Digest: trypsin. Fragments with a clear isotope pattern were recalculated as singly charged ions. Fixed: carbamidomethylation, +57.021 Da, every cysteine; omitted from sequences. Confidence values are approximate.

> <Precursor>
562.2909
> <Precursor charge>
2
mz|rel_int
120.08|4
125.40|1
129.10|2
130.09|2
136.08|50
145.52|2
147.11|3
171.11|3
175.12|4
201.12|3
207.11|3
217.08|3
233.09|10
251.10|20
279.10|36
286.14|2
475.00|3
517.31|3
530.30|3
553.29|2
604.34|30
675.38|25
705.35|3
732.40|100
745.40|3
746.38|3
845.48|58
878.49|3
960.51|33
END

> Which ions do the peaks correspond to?
732.40 (y7+), 845.48 (y8+), 136.08 (imm Y), 279.10 (b2+), 960.51 (y9+), 604.34 (y5+), 675.38 (y6+), 251.10 (a2+), 175.12 (y1+), 517.31 (y4+), 171.11 (internal LG), 286.14 (internal DLG)

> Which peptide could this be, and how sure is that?
YDLGASQTLR, 99%

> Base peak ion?
The peak at m/z 732.40 is assigned to y7+, which represents the last 7 residues (GASQTLR), charge 1+.

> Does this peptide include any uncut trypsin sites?
The peptide contains none.